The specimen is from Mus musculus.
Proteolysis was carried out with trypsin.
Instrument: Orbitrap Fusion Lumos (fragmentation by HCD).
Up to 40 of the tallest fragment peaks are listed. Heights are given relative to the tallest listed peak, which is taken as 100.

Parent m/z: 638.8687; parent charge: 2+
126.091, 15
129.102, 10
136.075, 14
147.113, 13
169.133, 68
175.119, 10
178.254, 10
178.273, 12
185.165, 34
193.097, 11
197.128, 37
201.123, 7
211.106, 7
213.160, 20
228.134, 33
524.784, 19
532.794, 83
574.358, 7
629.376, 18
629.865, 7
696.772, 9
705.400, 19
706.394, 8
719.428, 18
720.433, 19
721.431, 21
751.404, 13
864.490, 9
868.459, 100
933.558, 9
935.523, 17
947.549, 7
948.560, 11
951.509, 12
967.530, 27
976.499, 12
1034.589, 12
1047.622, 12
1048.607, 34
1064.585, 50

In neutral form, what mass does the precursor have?
In daltons, 1275.723, from (m/z − 1.00728) × 2.

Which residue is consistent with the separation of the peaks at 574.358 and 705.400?
That is a gap of 131.042, so it matches methionine (M) (residue mass 131.040).

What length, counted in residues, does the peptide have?
Its length is 11 residues.

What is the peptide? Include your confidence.
VLPVYMNSLLK, very strong

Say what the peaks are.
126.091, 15 unassigned
129.102, 10 y1-H2O
136.075, 14 immonium Y
147.113, 13 y1
169.133, 68 int PV-CO
175.119, 10 unassigned
178.254, 10 unassigned
178.273, 12 unassigned
185.165, 34 a2
193.097, 11 unassigned
197.128, 37 int PV
201.123, 7 int SL
211.106, 7 unassigned
213.160, 20 b2
228.134, 33 unassigned
524.784, 19 unassigned
532.794, 83 y9 2+
574.358, 7 y5
629.376, 18 unassigned
629.865, 7 p-H2O 2+
696.772, 9 unassigned
705.400, 19 y6
706.394, 8 unassigned
719.428, 18 unassigned
720.433, 19 unassigned
721.431, 21 unassigned
751.404, 13 unassigned
864.490, 9 unassigned
868.459, 100 y7
933.558, 9 unassigned
935.523, 17 unassigned
947.549, 7 unassigned
948.560, 11 unassigned
951.509, 12 unassigned
967.530, 27 y8
976.499, 12 unassigned
1034.589, 12 unassigned
1047.622, 12 unassigned
1048.607, 34 unassigned
1064.585, 50 y9

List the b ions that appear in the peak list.
b2.

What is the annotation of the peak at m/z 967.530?
The identity of the m/z 967.530 peak is y8: the last 8 residues (VYMNSLLK), charge 1+.